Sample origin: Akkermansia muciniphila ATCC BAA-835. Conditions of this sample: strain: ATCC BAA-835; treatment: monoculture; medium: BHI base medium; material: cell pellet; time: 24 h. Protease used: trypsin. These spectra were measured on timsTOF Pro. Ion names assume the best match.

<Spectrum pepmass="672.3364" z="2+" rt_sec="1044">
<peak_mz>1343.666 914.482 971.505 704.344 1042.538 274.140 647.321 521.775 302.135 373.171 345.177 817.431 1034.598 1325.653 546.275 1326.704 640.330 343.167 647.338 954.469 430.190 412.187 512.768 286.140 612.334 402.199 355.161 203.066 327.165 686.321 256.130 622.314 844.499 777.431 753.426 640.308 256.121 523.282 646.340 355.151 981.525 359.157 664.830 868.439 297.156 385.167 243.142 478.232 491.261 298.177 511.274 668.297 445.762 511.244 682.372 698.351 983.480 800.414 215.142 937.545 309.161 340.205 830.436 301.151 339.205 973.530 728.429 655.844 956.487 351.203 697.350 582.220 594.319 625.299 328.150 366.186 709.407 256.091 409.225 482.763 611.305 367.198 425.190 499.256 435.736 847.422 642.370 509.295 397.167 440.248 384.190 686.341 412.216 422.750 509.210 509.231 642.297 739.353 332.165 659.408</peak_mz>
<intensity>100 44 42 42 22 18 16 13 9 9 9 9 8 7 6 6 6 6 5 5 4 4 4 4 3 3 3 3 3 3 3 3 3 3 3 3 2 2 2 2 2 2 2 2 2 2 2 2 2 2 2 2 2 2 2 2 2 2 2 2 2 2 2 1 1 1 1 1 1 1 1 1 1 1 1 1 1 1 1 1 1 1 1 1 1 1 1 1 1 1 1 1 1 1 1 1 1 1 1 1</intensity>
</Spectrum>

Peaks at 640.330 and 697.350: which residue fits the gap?
It works out to 57.020, which fits glycine (G) (residue mass 57.021).

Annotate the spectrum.
y4+ at 546.275; y5+ +T at 647.321; y6+ +G at 704.344; y7+ +L at 817.431; y7++ at 409.225; y8+ +P at 914.482; y9+ +G at 971.505; y10+ +A at 1042.538; y10++ at 521.775; b2+ +SN[Deamidated] at 203.066; b3+ +V at 302.135; b4+ +A at 373.171; b5+ +G at 430.190; b7+ +PL at 640.330; b8+ +G at 697.350; y3-NH3+ at 343.167; y6-H2O+ at 686.341; y7-NH3+ at 800.414; y9-NH3+ at 954.469; y10-H2O++ at 512.768; b4-H2O+ at 355.161; b5-H2O+ at 412.187; b6-H2O+ at 509.231; b7-H2O+ at 622.314; a3+ at 274.140; a4+ at 345.177; a5+ at 402.199; a7+ at 612.334; precursor+ at 1343.666; int. N[Deamidated]VA at 286.140; int. AGPL at 339.205

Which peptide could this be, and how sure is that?
  SN[Deamidated]VAGPLGTWNAR	99%

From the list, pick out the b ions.
b2, b3, b4, b5, b7 and b8.